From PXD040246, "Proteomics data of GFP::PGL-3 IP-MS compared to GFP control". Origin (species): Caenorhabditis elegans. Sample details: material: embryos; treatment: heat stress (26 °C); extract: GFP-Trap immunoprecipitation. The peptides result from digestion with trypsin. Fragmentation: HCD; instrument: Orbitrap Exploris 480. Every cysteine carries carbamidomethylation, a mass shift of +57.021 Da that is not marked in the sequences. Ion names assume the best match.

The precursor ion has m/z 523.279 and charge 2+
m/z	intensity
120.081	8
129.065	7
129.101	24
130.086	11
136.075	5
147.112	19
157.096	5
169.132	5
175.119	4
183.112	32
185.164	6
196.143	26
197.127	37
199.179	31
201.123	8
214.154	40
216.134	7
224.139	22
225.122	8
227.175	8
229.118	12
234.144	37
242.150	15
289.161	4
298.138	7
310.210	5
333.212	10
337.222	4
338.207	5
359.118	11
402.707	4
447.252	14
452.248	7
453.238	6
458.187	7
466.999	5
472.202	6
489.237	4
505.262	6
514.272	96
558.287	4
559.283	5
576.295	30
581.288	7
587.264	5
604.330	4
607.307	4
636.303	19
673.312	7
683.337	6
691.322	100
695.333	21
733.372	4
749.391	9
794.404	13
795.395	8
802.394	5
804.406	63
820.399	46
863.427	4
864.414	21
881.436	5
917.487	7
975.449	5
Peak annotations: y1-H2O at 129.101, y1-NH3 at 130.086, y1 at 147.112, internal-LI-CO at 199.179, internal-ID-CO at 201.123, a2 at 214.154, y2-H2O at 216.134, b2-H2O at 224.139, b2-NH3 at 225.122, internal-LI at 227.175, internal-ID at 229.118, y2 at 234.144, b2 at 242.150, y3 at 333.212, b3-H2O at 337.222, b3-NH3 at 338.207, internal-DEN at 359.118, y7++ at 402.707, y4 at 447.252, b4-H2O at 452.248, internal-DENV at 458.187, internal-IDEN at 472.202, precursor-H2O++ at 514.272, y5-H2O at 558.287, y5 at 576.295, b5-H2O at 581.288, y6-H2O at 673.312, y6 at 691.322, b6-H2O at 695.333, b7-H2O at 794.404, y7 at 804.406, b8-H2O at 881.436, y8 at 917.487
Putative peptide: QLIDENVSK
How sure: 99%
PTMs: none
Chemical formula: C44H76N12O17
Monoisotopic mass: 1044.5451 Da
Backbone bonds with an ion: 8 of 8
Source protein: FCH domain only protein 2 (fcho-1, Q9TXS0)
Position in protein: 757-765
Taxon: Caenorhabditis elegans
Order taken from the database: none